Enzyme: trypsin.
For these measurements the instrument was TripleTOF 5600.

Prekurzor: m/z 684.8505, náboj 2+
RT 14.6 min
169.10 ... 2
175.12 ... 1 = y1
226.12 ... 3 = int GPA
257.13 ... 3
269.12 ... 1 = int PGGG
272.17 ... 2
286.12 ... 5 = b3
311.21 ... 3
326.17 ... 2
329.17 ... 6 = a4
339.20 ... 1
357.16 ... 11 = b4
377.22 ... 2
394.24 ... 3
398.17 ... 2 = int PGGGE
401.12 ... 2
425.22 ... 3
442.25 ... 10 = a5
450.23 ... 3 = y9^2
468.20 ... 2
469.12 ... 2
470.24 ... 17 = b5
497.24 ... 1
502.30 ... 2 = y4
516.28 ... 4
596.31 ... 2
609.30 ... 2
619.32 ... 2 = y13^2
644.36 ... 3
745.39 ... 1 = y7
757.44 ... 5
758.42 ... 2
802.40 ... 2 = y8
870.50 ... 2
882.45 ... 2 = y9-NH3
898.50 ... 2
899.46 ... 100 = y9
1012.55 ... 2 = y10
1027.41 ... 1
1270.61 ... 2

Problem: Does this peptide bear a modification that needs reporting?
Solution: None.

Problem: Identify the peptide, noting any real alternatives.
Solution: MGPAIPGGGEVVER
Confidence: 0.99

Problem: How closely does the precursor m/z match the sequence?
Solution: m/z (calc) = 684.8506; error = -0.2 ppm.

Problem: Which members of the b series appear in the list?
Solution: b3, b4 and b5.